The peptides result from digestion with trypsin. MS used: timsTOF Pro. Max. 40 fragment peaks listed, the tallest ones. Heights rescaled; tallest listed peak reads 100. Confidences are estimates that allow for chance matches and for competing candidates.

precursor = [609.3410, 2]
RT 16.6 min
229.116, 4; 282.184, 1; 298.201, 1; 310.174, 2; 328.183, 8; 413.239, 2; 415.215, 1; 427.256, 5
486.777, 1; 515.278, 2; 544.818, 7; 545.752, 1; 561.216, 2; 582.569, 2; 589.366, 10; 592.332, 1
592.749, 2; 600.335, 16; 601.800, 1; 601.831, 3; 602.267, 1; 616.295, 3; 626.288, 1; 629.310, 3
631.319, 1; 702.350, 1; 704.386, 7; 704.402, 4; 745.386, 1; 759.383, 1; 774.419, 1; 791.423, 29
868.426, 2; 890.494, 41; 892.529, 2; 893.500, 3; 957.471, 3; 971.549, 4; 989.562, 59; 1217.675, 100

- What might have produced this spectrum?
  EVVVSDSNLKK
Est. probability: 0.99

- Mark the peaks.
  1217.675,precursor
989.562,y9
890.494,y8
791.423,y7
600.335,precursor-H2O++
589.366,y5
328.183,b3
704.386,y6
544.818,y10++
427.256,b4
971.549,y9-H2O
229.116,b2
629.310,b6
310.174,b3-H2O
486.777,y9-NH3++